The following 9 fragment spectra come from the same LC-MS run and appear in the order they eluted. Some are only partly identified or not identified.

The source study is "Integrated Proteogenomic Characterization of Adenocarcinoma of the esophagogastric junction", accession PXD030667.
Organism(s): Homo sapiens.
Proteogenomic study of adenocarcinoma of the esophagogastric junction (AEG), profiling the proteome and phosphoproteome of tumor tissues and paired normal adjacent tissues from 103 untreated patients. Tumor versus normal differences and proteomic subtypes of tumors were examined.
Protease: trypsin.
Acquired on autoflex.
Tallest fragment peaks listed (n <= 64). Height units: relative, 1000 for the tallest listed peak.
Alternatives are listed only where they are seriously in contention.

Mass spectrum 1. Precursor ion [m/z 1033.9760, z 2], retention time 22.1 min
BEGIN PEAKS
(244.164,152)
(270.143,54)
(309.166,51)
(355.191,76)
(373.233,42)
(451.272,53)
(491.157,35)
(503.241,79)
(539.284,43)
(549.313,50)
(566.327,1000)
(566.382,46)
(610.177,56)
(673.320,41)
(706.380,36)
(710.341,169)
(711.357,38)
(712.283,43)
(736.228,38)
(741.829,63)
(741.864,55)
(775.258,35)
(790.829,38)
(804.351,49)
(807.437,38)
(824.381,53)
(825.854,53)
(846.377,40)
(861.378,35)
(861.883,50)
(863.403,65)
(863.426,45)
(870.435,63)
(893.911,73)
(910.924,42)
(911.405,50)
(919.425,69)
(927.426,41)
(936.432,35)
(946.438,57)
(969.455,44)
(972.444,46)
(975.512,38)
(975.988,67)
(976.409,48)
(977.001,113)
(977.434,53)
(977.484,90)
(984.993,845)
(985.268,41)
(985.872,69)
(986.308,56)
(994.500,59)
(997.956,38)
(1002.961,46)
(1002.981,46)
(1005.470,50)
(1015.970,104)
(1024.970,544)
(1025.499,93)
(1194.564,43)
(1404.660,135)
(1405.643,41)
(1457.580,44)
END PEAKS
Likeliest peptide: ETPRPEGGSPSPAGT(ph)PPQPK
Conf.: highly likely, 85%
Also possible: anything else [less likely, 15%]
Peak identities: 244.164 y_2, 355.191 y_3-NH3, 566.327 y_5, 706.380 y_7-H3PO4, 710.341 b_6, 790.829 b_16-H2O^2+, 804.351 y_7, 824.381 b_8, 861.883 y_17-NH3^2+, 863.403 b_18-H3PO4^2+, 911.405 b_9, 969.455 y_19^2+, 972.444 y_9, 984.993 parent-H3PO4^2+, 1024.970 parent-H2O^2+

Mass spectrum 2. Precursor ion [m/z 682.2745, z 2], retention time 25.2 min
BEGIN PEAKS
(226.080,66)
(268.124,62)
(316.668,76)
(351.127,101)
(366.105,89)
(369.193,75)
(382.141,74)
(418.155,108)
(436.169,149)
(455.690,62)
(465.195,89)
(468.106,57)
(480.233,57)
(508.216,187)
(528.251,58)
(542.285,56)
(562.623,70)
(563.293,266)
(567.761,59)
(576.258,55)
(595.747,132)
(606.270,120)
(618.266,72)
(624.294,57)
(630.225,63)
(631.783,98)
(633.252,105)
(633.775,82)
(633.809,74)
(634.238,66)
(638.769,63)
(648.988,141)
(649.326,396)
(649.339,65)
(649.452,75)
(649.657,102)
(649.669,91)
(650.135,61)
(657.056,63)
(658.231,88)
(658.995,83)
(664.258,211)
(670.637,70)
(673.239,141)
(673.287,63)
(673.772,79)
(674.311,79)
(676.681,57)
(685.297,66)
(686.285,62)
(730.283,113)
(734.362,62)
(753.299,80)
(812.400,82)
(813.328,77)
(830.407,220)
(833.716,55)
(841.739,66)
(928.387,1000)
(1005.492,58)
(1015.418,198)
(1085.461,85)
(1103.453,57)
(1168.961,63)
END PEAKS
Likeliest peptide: SSSSSPTS(ph)PGSFR
Conf.: highly likely, 85%
Also possible: anything else [less likely, 15%]
Peak identities: 366.105 int. PTS(ph), 418.155 b_5-H2O, 436.169 b_5, 455.690 y_8-H2O^2+, 508.216 y_9^2+, 563.293 y_5, 638.769 y_12^2+, 673.287 parent-H2O^2+, 673.772 parent-NH3^2+, 730.283 y_6, 813.328 y_7-H2O, 830.407 y_8-H3PO4, 928.387 y_8, 1015.418 y_9

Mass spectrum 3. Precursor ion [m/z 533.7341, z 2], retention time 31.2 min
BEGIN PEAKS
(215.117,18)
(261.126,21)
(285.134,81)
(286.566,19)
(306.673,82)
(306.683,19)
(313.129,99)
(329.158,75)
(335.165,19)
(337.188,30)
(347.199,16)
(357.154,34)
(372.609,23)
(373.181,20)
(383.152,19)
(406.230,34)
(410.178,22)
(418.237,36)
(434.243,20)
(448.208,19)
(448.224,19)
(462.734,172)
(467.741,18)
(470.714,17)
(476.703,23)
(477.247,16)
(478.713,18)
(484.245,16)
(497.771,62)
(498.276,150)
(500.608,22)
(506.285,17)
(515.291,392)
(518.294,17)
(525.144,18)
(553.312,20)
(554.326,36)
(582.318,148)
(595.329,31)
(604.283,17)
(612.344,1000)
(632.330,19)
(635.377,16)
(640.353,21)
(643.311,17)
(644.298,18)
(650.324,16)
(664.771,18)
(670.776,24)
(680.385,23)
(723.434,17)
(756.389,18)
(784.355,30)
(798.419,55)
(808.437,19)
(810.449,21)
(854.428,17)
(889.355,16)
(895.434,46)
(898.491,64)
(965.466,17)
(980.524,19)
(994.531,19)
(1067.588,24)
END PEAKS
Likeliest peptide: TS(ph)WPPATAR
Conf.: about even, 60%
Also possible: T(ph)SWPPATAR [less likely, 35%]
Peak identities, assuming the first: 306.673 y_6^2+, 347.199 y_3, 357.154 b_3-H3PO4, 418.237 y_4, 515.291 y_5, 612.344 y_6, 798.419 y_7

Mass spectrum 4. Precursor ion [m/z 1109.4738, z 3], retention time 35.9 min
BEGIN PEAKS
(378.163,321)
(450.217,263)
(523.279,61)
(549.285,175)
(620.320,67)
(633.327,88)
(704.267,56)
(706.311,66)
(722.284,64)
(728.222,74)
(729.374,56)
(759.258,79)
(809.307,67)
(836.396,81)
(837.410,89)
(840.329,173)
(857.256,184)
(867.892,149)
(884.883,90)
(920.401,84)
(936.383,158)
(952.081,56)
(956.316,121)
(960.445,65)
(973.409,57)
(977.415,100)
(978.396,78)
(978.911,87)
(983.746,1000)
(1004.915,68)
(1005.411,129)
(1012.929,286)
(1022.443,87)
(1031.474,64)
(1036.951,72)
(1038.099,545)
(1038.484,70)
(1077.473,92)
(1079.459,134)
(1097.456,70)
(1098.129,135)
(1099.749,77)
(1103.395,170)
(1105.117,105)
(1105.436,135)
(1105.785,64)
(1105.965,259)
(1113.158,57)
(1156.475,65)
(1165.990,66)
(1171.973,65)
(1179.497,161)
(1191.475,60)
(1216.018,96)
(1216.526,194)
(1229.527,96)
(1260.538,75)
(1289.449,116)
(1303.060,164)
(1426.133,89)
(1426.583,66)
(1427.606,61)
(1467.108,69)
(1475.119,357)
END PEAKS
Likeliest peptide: DVYPSC(cam)SSTTASTVGNSSSHNTASQS(ph)PDFVR
Conf.: more likely than not, 75%
Also possible: DVYPSC(cam)SSTTASTVGNSSSHNTAS(ph)QSPDFVR [less likely, 10%]; anything else [less likely, 15%]
Peak identities, assuming the first: 378.163 b_3, 633.327 y_5, 704.267 b_6-H2O, 722.284 b_6, 809.307 b_7, 983.746 y_28^3+, 1004.915 b_20-NH3^2+, 1005.411 b_20-NH3^2+ isotope, 1038.099 y_29^3+, 1079.459 y_20^2+, 1105.965 y_21-H2O^2+, 1156.475 b_23^2+, 1191.475 b_24-NH3^2+, 1216.018 y_23^2+, 1216.526 y_23^2+ isotope, 1303.060 y_25^2+, 1426.133 y_28-H3PO4^2+, 1426.583 y_27^2+, 1475.119 y_28^2+

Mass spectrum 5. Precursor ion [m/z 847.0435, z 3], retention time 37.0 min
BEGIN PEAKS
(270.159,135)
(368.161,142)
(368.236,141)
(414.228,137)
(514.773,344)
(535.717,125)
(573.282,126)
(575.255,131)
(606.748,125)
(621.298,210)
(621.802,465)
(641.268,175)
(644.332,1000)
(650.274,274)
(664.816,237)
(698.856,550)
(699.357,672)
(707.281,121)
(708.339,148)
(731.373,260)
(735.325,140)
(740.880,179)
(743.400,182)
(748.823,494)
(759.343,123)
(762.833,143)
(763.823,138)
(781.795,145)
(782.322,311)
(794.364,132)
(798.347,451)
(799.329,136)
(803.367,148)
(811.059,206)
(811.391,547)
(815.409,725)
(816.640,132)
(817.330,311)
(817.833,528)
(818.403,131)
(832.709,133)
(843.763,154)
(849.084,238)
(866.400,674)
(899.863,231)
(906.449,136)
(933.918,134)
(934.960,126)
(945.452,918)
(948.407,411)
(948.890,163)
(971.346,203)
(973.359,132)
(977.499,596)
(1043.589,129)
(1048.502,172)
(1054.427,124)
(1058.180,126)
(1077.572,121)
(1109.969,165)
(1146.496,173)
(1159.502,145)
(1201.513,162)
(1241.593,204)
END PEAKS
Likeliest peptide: T(ph)HIQDNHDGTYTVAYVPDVTGR
Conf.: less likely, 30%
Also possible: THIQDNHDGTY(ph)TVAYVPDVTGR [less likely, 25%]; anything else [about even, 45%]
Peak identities, assuming the first: 644.332 y_6, 743.400 y_7, 817.330 b_14^2+, 817.833 b_14^2+ isotope, 977.499 y_9, 1054.427 b_18^2+

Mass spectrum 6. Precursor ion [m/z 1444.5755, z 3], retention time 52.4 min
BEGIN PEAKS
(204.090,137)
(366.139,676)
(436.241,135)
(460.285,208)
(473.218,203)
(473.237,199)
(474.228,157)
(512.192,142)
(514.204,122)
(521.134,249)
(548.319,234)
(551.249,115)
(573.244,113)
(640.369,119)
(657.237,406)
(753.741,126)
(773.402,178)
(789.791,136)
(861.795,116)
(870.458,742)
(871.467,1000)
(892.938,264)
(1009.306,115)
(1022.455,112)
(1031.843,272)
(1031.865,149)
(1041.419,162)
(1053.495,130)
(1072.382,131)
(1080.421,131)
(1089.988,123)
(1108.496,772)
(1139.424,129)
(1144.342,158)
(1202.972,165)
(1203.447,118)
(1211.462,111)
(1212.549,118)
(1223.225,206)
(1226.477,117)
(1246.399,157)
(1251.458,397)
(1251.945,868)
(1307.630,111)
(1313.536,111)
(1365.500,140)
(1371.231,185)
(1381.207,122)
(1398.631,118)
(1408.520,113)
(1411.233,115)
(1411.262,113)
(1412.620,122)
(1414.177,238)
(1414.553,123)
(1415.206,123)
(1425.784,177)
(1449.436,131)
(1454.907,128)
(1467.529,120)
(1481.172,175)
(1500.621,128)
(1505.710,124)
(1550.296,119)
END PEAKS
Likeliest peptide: HTS(ph)DYEDTDTEGGAYTDQELDETLNDEVGT(ph)PPESAITR
Conf.: less likely, 30%
Also possible: HT(ph)SDYEDTDTEGGAYTDQELDETLNDEVGT(ph)PPESAITR [less likely, 25%]; anything else [about even, 45%]
Peak identities, assuming the first: 460.285 y_4, 521.134 b_4, 773.402 y_7, 861.795 b_15^2+, 870.458 y_8, 1108.496 y_10, 1144.342 b_9, 1203.447 b_21-H2O^2+

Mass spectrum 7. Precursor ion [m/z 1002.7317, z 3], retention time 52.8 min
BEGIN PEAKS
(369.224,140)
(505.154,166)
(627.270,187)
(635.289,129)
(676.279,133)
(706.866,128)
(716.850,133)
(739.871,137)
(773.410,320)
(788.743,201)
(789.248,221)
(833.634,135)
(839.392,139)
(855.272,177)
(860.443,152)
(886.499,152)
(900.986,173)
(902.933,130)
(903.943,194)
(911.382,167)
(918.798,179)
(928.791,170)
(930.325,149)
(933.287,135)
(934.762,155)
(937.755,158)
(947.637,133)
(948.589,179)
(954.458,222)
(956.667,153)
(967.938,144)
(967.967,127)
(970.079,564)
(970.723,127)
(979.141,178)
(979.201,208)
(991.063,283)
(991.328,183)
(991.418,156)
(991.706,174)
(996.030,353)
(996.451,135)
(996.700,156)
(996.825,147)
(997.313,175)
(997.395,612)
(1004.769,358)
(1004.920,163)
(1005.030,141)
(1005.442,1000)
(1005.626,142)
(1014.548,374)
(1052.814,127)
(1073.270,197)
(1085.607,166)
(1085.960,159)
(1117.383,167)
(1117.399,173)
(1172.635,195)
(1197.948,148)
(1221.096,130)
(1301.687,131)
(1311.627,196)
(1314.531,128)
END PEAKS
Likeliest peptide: HLES(ph)S(ph)DEDEKMDEESAQIEEVLQR
Conf.: highly likely, 90%
Peak identities: 706.866 y_12-H2O^2+, 773.410 y_6, 788.743 b_12^2+, 789.248 b_12^2+ isotope, 886.499 y_7, 902.933 y_15^2+, 970.079 parent-H3PO4^3+, 996.825 b_16^2+, 1014.548 y_8, 1073.270 b_8, 1085.607 y_9, 1117.399 b_18^2+, 1172.635 y_10, 1301.687 y_11

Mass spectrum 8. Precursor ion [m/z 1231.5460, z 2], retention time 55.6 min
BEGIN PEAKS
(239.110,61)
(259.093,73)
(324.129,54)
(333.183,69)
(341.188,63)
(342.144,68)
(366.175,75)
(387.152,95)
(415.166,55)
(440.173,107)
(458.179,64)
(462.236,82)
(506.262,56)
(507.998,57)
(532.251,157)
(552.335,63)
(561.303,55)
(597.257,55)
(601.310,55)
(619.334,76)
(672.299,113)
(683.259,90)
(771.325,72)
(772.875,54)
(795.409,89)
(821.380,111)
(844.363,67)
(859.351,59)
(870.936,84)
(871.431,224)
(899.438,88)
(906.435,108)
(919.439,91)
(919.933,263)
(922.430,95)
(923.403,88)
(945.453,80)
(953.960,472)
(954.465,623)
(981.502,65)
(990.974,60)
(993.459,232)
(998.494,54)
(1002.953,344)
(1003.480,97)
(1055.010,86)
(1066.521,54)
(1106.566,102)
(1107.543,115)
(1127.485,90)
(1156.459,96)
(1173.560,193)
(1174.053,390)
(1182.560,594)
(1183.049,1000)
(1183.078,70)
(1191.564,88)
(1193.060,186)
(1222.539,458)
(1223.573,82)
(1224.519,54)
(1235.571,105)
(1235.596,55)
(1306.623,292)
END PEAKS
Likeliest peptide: EEGAAPS(ph)PTHVAELATMEVESAR
Conf.: highly likely, 85%
Also possible: EEGAAPSPT(ph)HVAELATMEVESAR [less likely, 15%]
Peak identities, assuming the first: 259.093 b_2, 333.183 y_3, 387.152 b_4, 440.173 b_5-H2O, 458.179 b_5, 462.236 y_4, 561.303 y_5, 821.380 y_7, 870.936 y_16^2+, 922.430 y_8, 953.960 y_18-H3PO4^2+, 954.465 y_18-H3PO4^2+ isotope, 993.459 y_9, 1002.953 y_18^2+, 1106.566 y_10, 1156.459 b_11, 1182.560 parent-H3PO4^2+, 1222.539 parent-H2O^2+, 1235.596 y_11, 1306.623 y_12

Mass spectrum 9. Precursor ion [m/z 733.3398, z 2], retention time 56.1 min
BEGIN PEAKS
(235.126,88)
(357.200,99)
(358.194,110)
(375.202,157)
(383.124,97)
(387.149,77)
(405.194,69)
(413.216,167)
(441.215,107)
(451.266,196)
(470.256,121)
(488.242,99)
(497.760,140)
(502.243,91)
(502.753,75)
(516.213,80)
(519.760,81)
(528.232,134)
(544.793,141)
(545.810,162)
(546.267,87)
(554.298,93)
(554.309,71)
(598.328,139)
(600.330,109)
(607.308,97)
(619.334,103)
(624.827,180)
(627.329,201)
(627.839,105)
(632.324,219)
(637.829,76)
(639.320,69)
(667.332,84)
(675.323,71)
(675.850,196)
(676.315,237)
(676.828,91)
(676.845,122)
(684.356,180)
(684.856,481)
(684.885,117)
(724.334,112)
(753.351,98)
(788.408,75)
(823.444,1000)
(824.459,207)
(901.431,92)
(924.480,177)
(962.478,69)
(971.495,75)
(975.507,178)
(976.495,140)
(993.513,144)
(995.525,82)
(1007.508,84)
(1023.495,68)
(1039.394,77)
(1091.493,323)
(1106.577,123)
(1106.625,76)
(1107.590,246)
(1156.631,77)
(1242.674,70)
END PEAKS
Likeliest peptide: NFLS(ph)TPQFLYR
Conf.: more likely than not, 80%
Also possible: NFLST(ph)PQFLYR [less likely, 20%]
Peak identities, assuming the first: 375.202 b_3, 451.266 y_3, 598.328 y_4, 627.329 y_10-H3PO4^2+, 667.332 y_10-H2O^2+, 676.315 y_10^2+, 684.356 parent-H3PO4^2+, 724.334 parent-H2O^2+, 823.444 y_6, 924.480 y_7, 993.513 y_8-H3PO4, 1091.493 y_8, 1106.577 y_9-H3PO4